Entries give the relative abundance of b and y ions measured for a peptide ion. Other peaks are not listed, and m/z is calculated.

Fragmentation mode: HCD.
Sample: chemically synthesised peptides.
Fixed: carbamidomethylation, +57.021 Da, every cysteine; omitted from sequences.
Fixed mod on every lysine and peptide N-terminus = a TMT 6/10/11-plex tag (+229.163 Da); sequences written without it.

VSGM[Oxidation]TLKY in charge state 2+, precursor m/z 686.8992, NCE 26
(329.239 80) (b(1))
(416.271 26) (b(2))
(473.292 10) (b(3))
(539.339 33) (y(2))
(596.362 100) (b(7)++)
(620.328 9) (b(4))
(652.423 43) (y(3))
(721.375 7) (b(5))
(753.471 22) (y(4))
(834.459 12) (b(6))
(900.506 6) (y(5))
(957.528 12) (y(6))
(1044.560 66) (y(7))

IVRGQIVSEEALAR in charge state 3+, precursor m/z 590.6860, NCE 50
(175.119 100) (y(1))
(246.156 11) (y(2))
(299.716 9) (b(3)++)
(328.226 7) (b(4)++)
(343.254 44) (b(1))
(359.240 4) (y(3))
(392.256 11) (b(5)++)
(430.277 23) (y(4))
(442.323 26) (b(2))
(448.798 8) (b(6)++)
(498.332 9) (b(7)++)
(541.848 14) (b(8)++)
(559.320 16) (y(5))
(598.424 2) (b(3))
(606.369 22) (b(9)++)
(655.445 23) (b(4))
(670.890 13) (b(10)++)
(688.362 4) (y(6))
(775.394 18) (y(7))
(783.504 5) (b(5))
(874.463 11) (y(8))
(896.588 3) (b(6))
(1082.688 3) (b(8))
(1211.731 3) (b(9))

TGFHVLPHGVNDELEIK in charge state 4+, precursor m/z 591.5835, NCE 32
(245.184 6) (y(2)++)
(336.687 29) (b(4)++)
(366.247 1) (y(4)++)
(373.548 3) (b(8)+++)
(376.276 100) (y(1))
(386.221 16) (b(5)++)
(388.239 1) (b(2))
(392.556 9) (b(9)+++)
(425.578 3) (b(10)+++)
(442.763 9) (b(6)++)
(463.593 7) (b(11)+++)
(489.360 87) (y(2))
(491.290 1) (b(7)++)
(501.935 55) (b(12)+++)
(535.308 13) (b(3))
(544.949 44) (b(13)+++)
(559.819 9) (b(8)++)
(582.644 6) (b(14)+++)
(588.330 10) (b(9)++)
(618.402 59) (y(3))
(625.658 1) (b(15)+++)
(637.864 11) (b(10)++)
(672.367 8) (b(4))
(691.878 1) (y(10)++)
(694.885 7) (b(11)++)
(731.486 12) (y(4))
(740.404 1) (y(11)++)
(752.399 26) (b(12)++)
(771.435 8) (b(5))
(816.920 60) (b(13)++)
(860.529 2) (y(5))
(873.462 12) (b(14)++)
(884.519 19) (b(6))
(937.984 11) (b(15)++)
(1118.631 2) (b(8))

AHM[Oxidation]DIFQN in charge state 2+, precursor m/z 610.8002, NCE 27
(133.061 4) (y(1))
(261.119 26) (y(2))
(350.668 29) (b(4)++)
(407.210 63) (b(5)++)
(408.188 17) (y(3))
(438.266 7) (b(2))
(480.744 45) (b(6)++)
(544.773 100) (b(7)++)
(585.302 5) (b(3))
(700.329 17) (b(4))
(813.413 42) (b(5))
(960.481 41) (b(6))
(1088.540 2) (b(7))

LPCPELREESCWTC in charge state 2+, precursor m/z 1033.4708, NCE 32
(179.048 7) (y(1))
(280.096 10) (y(2))
(343.254 100) (b(1))
(466.175 2) (y(3))
(548.313 2) (b(7)++)
(600.338 10) (b(3))
(612.834 2) (b(8)++)
(677.355 10) (b(9)++)
(720.871 2) (b(10)++)
(800.887 9) (b(11)++)
(826.433 9) (b(5))
(862.347 15) (y(13)++)
(893.926 8) (b(12)++)
(939.517 2) (b(6))
(944.450 14) (b(13)++)
(1127.424 3) (y(8))
(1240.509 7) (y(9))
(1466.604 6) (y(11))
(1723.687 17) (y(13))

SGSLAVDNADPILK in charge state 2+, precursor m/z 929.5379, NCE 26
(317.202 4) (b(1))
(374.224 2) (b(2))
(376.276 22) (y(1))
(461.256 5) (b(3))
(489.360 12) (y(2))
(574.340 9) (b(4))
(602.444 1) (y(3))
(645.377 13) (b(5))
(699.497 100) (y(4))
(744.445 13) (b(6))
(814.524 5) (y(5))
(859.472 25) (b(7))
(885.561 3) (y(6))
(973.515 4) (b(8))
(999.604 15) (y(7))
(1044.552 4) (b(9))
(1114.631 7) (y(8))
(1159.579 52) (b(10))
(1213.699 4) (y(9))
(1284.736 3) (y(10))
(1369.716 4) (b(12))
(1397.820 1) (y(11))
(1482.800 4) (b(13))

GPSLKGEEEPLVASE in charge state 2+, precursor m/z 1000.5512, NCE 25
(235.092 2) (y(2))
(405.198 1) (y(4))
(564.345 4) (b(7)++)
(584.361 1) (b(4))
(615.335 16) (y(6))
(628.866 4) (b(8)++)
(693.387 23) (b(9)++)
(741.914 5) (b(10)++)
(744.377 2) (y(7))
(798.456 39) (b(11)++)
(847.990 100) (b(12)++)
(883.509 71) (b(13)++)
(927.025 27) (b(14)++)
(941.618 3) (b(5))
(1059.484 1) (y(10))
(1127.682 2) (b(7))
(1256.725 2) (b(8))
(1385.768 5) (b(9))

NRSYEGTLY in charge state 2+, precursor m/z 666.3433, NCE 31
(182.081 30) (y(1))
(295.165 22) (y(2))
(344.213 2) (b(1))
(375.708 5) (b(4)++)
(440.230 41) (b(5)++)
(453.234 1) (y(4))
(468.740 14) (b(6)++)
(500.314 6) (b(2))
(519.264 100) (b(7)++)
(575.806 97) (b(8)++)
(587.346 2) (b(3))
(750.410 4) (b(4))
(879.452 11) (b(5))
(936.474 11) (b(6))
(988.473 2) (y(8))
(1037.521 41) (b(7))
(1150.605 12) (b(8))

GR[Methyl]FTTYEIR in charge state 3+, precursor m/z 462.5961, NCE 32
(175.119 20) (y(1))
(229.158 5) (b(2)++)
(288.203 53) (y(2))
(302.692 3) (b(3)++)
(403.740 6) (b(5)++)
(417.246 5) (y(3))
(485.271 11) (b(6)++)
(549.793 100) (b(7)++)
(550.298 31) (y(8)++)
(580.309 11) (y(4))
(606.335 9) (b(8)++)
(681.357 9) (y(5))
(782.404 5) (y(6))
(929.473 3) (y(7))
(1098.578 3) (b(7))

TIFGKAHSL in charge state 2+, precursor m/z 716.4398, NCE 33
(110.071 3) (imm H)
(219.134 3) (y(2))
(331.218 36) (b(1))
(356.193 18) (y(3))
(427.230 4) (y(4))
(444.302 29) (b(2))
(503.328 10) (b(5)++)
(538.847 23) (b(6)++)
(551.335 7) (y(8)++)
(591.370 21) (b(3))
(607.377 100) (b(7)++)
(648.392 4) (b(4))
(650.893 67) (b(8)++)
(841.509 26) (y(6))
(988.578 35) (y(7))
(1005.650 9) (b(5))
(1076.687 12) (b(6))
(1101.662 21) (y(8))